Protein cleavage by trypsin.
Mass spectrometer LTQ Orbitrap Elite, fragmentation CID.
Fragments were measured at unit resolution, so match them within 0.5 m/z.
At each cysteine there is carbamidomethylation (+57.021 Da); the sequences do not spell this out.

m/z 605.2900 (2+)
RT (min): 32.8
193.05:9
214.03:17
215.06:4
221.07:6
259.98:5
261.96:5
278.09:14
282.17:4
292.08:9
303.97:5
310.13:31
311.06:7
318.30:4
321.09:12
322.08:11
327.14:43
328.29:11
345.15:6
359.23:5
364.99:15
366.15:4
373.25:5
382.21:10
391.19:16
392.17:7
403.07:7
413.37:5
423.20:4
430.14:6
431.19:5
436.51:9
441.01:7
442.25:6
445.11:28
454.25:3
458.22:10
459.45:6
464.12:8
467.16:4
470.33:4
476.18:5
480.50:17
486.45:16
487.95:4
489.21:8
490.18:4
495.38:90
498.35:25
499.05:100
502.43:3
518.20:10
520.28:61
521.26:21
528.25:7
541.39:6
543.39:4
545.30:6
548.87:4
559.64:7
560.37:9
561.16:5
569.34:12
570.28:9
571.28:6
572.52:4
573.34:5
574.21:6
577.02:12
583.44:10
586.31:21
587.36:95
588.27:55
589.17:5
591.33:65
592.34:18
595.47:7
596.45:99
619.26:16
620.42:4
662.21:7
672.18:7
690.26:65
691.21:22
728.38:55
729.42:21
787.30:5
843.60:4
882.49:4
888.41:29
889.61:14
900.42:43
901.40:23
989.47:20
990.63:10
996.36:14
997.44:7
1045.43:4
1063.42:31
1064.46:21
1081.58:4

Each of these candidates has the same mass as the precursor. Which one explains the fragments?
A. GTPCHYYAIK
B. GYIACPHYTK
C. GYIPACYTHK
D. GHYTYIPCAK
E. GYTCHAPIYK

Select E (GYTCHAPIYK).

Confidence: very high
Explained peaks:
precursor-18^2 596.45
y8^2 495.38
y5 591.33
b6 690.26
y4 520.28
y6 728.38
b8 900.42
y2 310.13
b9 1063.42
y7 888.41
b8 isotope 901.40
b6 isotope 691.21
y6 isotope 729.42
b9 isotope 1064.46
y4 isotope 521.26
y8 989.47
y5 isotope 592.34
b5 619.26
y9^2 577.02
b3 322.08
y8 isotope 990.63
y2-18 292.08
a2 193.05
b4-18 464.12
b6-18 672.18
a6 662.21
b2 221.07
y5-18 573.34
b7 787.30
b5 isotope 620.42
b9-18 1045.43
y3 423.20
a4 454.25